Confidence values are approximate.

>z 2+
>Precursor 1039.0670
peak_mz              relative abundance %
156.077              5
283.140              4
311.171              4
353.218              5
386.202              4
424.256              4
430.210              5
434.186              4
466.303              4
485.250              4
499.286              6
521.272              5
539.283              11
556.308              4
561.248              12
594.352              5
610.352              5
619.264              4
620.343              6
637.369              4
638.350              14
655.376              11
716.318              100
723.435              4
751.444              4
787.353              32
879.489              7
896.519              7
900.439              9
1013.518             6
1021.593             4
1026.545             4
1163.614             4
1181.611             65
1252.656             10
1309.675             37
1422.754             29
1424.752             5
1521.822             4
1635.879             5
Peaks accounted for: 156.077: y(1); 283.140: int(PGQ); 353.218: b(4)-H2O; 386.202: int(TANV); 424.256: b(5)-H2O; 430.210: int(PGQF); 434.186: y(3); 466.303: int(PALLA); 539.283: b(6)-NH3; 556.308: b(6); 561.248: int(PGQFM); 619.264: y(5); 637.369: b(7)-H2O; 638.350: b(7)-NH3; 655.376: b(7); 716.318: y(6); 787.353: y(7); 879.489: b(10)-NH3; 896.519: b(10); 900.439: y(8); 1013.518: y(9); 1181.611: y(11); 1252.656: y(12); 1309.675: y(13); 1422.754: y(14); 1521.822: y(15); 1635.879: y(16)
Rank 1: GVLTANVLGAPALLAPGQFMH
Posterior probability: 0.99
Mods: none | Formula: C95H153N25O25S | Theoretical neutral mass: 2076.1190 Da | Precursor mass error: +0.2 ppm | Bonds covered: 13 of 20 | Termini: one end was not made by the enzyme | Order not shown by the fragments: G1-A5, P11-A12, G17-Q18, F19-M20

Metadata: Species: Nematostella vectensis. The protease here was trypsin. Instrument for these spectra: Q Exactive. Where isotope peaks gave a fragment's charge, it was converted to its singly charged m/z.